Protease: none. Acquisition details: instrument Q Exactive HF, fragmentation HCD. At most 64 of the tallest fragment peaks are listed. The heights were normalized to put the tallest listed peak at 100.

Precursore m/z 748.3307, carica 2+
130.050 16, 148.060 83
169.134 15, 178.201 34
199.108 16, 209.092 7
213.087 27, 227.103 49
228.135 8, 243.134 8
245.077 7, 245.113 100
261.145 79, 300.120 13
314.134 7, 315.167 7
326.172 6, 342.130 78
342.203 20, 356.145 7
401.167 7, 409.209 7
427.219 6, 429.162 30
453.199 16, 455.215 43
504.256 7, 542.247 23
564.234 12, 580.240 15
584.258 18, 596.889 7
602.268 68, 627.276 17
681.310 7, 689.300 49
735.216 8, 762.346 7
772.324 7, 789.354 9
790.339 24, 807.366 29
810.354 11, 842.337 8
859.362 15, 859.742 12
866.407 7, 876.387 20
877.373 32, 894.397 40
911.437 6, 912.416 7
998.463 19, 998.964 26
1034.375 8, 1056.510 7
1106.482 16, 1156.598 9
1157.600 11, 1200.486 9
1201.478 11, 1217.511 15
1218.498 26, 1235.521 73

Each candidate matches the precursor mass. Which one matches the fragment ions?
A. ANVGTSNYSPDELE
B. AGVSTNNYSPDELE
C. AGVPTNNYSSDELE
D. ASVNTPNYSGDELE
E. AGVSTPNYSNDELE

The answer is B, AGVSTNNYSPDELE. Matches (b and y ions) = 8 for A, 10 for B, 6 for C, 4 for D and 6 for E.

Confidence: 0.99
Ion assignments:
* 130.050 = y1-H2O
* 148.060 = y1
* 213.087 = int(PD)
* 228.135 = b3
* 243.134 = y2-H2O
* 245.077 = int(DE)
* 261.145 = y2
* 300.120 = int(SPD)
* 315.167 = b4
* 342.130 = int(PDE)
* 429.162 = int(SPDE)
* 455.215 = int(PDEL)
* 584.258 = y5-H2O
* 602.268 = y5
* 627.276 = b7-NH3
* 689.300 = y6
* 789.354 = b8-H2O
* 790.339 = b8-NH3
* 807.366 = b8
* 866.407 = a9
* 876.387 = b9-H2O
* 877.373 = b9-NH3
* 894.397 = b9
* 1106.482 = b11
* 1217.511 = b12-H2O
* 1218.498 = b12-NH3
* 1235.521 = b12